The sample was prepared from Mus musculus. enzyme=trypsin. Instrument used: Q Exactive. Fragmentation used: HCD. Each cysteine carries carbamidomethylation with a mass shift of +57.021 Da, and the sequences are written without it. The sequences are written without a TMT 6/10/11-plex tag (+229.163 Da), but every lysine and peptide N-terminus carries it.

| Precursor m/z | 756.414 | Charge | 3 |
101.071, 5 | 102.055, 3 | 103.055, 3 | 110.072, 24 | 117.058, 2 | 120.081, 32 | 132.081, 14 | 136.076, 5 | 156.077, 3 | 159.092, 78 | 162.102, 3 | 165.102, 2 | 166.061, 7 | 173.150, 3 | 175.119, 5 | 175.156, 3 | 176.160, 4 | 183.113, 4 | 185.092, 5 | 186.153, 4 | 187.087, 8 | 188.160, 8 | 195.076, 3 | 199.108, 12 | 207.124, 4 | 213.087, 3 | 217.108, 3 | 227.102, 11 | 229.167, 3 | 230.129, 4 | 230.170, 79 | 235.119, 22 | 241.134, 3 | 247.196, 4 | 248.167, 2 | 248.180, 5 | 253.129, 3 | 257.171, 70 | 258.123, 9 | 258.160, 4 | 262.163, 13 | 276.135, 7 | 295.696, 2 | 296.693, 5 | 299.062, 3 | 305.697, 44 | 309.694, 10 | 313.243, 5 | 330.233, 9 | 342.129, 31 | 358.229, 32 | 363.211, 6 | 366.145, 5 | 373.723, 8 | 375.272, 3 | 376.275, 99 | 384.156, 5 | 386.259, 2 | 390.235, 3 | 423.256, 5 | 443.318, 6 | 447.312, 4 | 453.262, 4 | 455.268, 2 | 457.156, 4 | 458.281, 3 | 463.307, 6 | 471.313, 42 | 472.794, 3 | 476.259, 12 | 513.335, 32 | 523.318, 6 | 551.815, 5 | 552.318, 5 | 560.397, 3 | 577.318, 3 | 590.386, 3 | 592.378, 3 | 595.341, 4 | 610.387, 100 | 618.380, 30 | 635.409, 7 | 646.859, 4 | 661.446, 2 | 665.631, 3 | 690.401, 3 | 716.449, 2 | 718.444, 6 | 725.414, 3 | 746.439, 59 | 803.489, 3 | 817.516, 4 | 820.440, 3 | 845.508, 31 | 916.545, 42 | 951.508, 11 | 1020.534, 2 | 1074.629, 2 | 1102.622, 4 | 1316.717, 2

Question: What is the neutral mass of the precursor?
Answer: By the relation M = (m/z − 1.00728) × 3, M is 2266.220 Da.

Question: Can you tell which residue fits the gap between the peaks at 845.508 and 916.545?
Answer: They sit 71.037 apart, and that matches alanine (A) (residue mass 71.037).

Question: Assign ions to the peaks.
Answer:
- 101.071: immonium Q
- 102.055: immonium E
- 110.072: immonium H
- 120.081: immonium F
- 159.092: immonium W
- 185.092: int DP-CO
- 199.108: int PE-CO
- 207.124: int PH-CO
- 213.087: int DP
- 227.102: int PE
- 230.129: int AW-CO
- 230.170: tag ion
- 235.119: int PH
- 257.171: y2 2+
- 258.123: int AW
- 276.135: int FQ
- 305.697: y3 2+
- 330.233: a1
- 342.129: int DPE
- 358.229: b1
- 363.211: y4 2+
- 376.275: y1
- 443.318: a2
- 457.156: int DPED
- 471.313: b2
- 476.259: y6 2+
- 513.335: y2
- 590.386: a3
- 592.378: y3-H2O
- 610.387: y3
- 618.380: b3
- 718.444: a4
- 725.414: y4
- 746.439: b4
- 817.516: a5
- 845.508: b5
- 916.545: b6
- 951.508: y6
- 1074.629: a7
- 1102.622: b7
- 1316.717: b9

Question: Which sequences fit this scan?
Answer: QIFQVAWVDPEDPHK
Posterior probability: 0.99